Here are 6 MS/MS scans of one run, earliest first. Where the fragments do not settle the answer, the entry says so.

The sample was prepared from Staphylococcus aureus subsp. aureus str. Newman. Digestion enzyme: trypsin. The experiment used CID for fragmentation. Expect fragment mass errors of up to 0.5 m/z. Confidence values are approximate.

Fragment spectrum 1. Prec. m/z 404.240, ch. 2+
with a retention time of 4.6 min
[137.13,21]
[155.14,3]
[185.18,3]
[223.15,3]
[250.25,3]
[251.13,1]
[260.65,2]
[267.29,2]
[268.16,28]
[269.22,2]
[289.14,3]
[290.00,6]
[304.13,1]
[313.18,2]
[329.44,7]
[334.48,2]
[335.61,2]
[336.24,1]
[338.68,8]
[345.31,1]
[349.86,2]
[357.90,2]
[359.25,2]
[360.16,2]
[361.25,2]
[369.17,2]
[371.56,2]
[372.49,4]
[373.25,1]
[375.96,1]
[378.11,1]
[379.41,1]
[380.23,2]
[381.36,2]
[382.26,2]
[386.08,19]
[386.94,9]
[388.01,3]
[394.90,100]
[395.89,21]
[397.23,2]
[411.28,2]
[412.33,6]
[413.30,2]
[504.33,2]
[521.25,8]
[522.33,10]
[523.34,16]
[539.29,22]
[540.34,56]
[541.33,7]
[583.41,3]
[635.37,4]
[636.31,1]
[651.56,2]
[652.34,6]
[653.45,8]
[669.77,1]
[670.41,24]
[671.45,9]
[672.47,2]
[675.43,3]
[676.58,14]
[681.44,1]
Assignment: MK[Label:13C(6)15N(2)]QSGLK[Label:13C(6)15N(2)] [98%]
Modifications: a heavy SILAC label on K2 and a heavy SILAC label on K7
Marked peaks:
m/z 394.90: p-18^2+
m/z 540.34: y5
m/z 268.16: b2 or y2
m/z 137.13: y1-18
m/z 523.34: y5-17 or b5-17
m/z 676.58: y6
m/z 522.33: b5-18 or y5-18
m/z 653.45: b6
m/z 338.68: y6^2+
m/z 541.33: y5 isotope
m/z 412.33: y4
m/z 635.37: b6-18
m/z 155.14: y1
m/z 413.30: y4 isotope

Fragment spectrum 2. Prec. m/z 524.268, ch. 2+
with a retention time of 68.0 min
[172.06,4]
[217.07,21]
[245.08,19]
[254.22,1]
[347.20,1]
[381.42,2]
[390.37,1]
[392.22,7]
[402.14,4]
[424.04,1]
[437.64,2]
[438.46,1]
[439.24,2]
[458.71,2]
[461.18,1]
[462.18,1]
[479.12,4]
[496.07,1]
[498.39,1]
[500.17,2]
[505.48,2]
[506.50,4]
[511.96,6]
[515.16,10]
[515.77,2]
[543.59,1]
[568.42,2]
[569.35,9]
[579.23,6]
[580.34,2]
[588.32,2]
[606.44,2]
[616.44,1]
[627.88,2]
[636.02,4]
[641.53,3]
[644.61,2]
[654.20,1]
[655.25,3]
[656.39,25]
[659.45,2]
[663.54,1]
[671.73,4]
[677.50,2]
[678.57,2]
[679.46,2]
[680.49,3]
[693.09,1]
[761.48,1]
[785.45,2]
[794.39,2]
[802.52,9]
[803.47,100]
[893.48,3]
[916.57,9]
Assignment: MLFSGEEVK[Label:13C(6)15N(2)] [99%]
Modifications: a heavy SILAC label on K9
Marked peaks:
m/z 803.47: y7
m/z 656.39: y6
m/z 217.07: a2
m/z 245.08: b2
m/z 515.16: p-18^2+
m/z 569.35: y5
m/z 916.57: y8
m/z 392.22: b3
m/z 893.48: b8
m/z 794.39: b7

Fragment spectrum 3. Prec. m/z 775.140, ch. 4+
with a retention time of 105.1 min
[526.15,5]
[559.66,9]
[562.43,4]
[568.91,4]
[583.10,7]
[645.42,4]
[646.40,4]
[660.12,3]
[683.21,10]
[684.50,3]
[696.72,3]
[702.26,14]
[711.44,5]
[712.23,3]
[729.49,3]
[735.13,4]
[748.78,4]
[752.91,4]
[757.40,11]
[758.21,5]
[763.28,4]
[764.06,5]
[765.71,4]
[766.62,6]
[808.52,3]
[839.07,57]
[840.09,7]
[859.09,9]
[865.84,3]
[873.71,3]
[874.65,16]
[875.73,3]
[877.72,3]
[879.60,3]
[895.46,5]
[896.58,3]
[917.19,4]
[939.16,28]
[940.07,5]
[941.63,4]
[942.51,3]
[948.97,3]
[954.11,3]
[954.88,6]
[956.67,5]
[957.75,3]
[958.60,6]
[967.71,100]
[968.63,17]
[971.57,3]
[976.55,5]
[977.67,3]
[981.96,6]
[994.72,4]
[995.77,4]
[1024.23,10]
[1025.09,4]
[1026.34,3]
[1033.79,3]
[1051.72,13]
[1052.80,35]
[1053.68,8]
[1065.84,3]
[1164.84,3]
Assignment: VHLIVMDSVGIGEAPDAADFK[Label:13C(6)15N(2)]DEGSHTLR[Label:13C(6)15N(4)] [90%]
Modifications: a heavy SILAC label on K21 and a heavy SILAC label on R29
Marked peaks:
m/z 967.71: y18^2+
m/z 839.07: y15^2+
m/z 1052.80: y20^2+
m/z 939.16: y17^2+
m/z 874.65: y16^2+
m/z 702.26: y20^3+ or b14-18^2+
m/z 1051.72: b10
m/z 683.21: y19^3+
m/z 1024.23: y19^2+
m/z 559.66: y15^3+
m/z 895.46: b8
m/z 562.43: b5
m/z 896.58: b8 isotope

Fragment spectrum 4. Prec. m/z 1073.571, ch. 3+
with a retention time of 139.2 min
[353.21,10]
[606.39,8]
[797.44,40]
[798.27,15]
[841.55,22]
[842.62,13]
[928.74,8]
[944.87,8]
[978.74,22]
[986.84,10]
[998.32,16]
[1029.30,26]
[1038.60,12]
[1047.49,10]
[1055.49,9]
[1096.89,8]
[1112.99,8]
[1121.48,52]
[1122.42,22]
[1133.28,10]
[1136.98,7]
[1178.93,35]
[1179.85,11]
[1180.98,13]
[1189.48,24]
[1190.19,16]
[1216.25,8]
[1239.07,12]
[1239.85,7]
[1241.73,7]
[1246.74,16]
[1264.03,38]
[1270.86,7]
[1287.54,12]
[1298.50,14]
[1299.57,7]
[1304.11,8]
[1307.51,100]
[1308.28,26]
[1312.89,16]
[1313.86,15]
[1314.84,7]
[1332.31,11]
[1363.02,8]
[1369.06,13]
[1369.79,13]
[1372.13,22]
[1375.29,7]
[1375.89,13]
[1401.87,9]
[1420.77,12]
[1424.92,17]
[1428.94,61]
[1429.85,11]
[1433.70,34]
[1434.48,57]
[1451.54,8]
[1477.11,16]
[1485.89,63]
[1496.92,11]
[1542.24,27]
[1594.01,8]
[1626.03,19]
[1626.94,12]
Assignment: K[Label:13C(6)15N(2)]LINESGIDLASNFDNR[Label:13C(6)15N(4)]PFIDVFLEPTK[Label:13C(6)15N(2)] [99%]
Modifications: a heavy SILAC label on K1, a heavy SILAC label on R17 and a heavy SILAC label on K28
Marked peaks:
m/z 1307.51: y23^2+
m/z 1428.94: y25^2+
m/z 1121.48: y19^2+
m/z 797.44: y13^2+
m/z 1264.03: y22^2+
m/z 1178.93: y20^2+
m/z 1433.70: b25^2+
m/z 1542.24: y27^2+
m/z 1029.30: y17^2+
m/z 841.55: y7
m/z 978.74: b9
m/z 1372.13: y24^2+
m/z 1626.03: b15
m/z 1424.92: b25-18^2+
m/z 1312.89: b23^2+
m/z 1298.50: y23-18^2+
m/z 1180.98: b21-18^2+
m/z 842.62: y7 isotope
m/z 1626.94: b15 isotope
m/z 353.21: y3
m/z 944.87: b17-18^2+
m/z 928.74: y15^2+
m/z 1363.02: y24-18^2+
m/z 1594.01: y13
m/z 606.39: b5

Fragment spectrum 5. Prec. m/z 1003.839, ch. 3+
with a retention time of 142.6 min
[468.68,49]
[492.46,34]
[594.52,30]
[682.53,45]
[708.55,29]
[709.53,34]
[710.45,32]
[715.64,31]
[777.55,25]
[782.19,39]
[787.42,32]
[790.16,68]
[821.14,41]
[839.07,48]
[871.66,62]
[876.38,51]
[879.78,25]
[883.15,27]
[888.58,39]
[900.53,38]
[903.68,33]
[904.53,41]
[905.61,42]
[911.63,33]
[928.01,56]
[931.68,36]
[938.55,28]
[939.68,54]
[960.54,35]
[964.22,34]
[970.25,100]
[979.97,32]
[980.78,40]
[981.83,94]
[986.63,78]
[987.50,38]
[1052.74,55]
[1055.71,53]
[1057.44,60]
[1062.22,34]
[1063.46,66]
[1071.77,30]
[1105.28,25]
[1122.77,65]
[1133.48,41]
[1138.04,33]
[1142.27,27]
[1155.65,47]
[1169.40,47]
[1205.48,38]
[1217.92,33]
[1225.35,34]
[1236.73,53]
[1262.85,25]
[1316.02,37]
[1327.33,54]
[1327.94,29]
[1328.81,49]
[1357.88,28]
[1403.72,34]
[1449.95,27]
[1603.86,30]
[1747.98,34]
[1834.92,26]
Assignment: ASPFTGEIVGYLDTENPFSLYPQTINK[Label:13C(6)15N(2)] [80%]
Marked peaks:
m/z 970.25: b18^2+
m/z 871.66: y7
m/z 839.07: b16-18^2+
m/z 1225.35: y21^2+
m/z 1071.77: y9
m/z 594.52: y5-17
m/z 708.55: y6

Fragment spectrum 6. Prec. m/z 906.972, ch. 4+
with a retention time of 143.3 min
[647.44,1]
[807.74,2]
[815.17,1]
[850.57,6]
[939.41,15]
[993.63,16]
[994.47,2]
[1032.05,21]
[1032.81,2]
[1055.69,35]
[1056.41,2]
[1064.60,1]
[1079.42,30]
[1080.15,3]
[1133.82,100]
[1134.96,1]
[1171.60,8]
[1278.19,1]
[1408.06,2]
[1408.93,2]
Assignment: ILYAADYPYIEPEK[Label:13C(6)15N(2)]LGVFLDELGLTDEEK[Label:13C(6)15N(2)]EK[Label:13C(6)15N(2)] [90%]
Modifications: a heavy SILAC label on K14, a heavy SILAC label on K29 and a heavy SILAC label on K31
Marked peaks:
m/z 1133.82: y29^3+
m/z 1055.69: y27^3+
m/z 1079.42: y28^3+
m/z 1032.05: y26^3+
m/z 993.63: y25^3+
m/z 939.41: y24^3+
m/z 1171.60: y30^3+
m/z 1064.60: y9